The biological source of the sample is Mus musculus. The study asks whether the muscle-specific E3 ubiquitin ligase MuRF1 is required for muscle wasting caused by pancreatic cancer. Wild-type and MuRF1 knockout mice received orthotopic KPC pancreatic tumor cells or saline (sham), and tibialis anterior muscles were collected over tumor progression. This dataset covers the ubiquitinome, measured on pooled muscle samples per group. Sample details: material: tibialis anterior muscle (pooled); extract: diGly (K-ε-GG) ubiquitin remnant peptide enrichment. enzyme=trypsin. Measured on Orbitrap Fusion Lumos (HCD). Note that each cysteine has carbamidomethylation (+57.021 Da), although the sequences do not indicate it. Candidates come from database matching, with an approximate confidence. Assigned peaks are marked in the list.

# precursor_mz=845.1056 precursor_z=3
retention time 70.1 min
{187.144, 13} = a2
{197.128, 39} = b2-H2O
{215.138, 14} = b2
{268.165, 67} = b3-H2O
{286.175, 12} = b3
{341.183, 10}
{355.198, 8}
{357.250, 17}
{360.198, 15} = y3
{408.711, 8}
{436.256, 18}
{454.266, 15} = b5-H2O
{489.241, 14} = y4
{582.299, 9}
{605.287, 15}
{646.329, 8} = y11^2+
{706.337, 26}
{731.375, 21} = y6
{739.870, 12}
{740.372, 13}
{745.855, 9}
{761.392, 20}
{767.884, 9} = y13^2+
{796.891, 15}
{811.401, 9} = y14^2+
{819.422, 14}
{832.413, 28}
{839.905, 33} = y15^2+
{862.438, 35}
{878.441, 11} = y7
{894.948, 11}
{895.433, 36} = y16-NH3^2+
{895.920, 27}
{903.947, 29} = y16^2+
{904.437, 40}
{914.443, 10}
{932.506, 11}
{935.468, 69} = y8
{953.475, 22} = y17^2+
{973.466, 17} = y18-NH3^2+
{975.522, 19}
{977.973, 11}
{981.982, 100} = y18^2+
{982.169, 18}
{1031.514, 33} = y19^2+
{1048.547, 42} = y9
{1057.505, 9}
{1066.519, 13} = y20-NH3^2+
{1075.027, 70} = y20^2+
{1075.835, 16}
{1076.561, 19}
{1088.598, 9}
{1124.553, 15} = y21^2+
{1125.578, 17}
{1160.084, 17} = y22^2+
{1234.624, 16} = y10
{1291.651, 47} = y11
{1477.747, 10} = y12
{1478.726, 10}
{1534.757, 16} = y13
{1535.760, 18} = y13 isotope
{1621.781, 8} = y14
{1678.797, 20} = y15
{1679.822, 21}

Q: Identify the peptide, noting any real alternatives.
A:
* LTAVSVGVQGSGWGWLGFNKEQGR (0.99)

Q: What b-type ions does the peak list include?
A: b2 and b3.

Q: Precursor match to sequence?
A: The theoretical value, m/z 845.1031, yields a relative error of +3.0 ppm.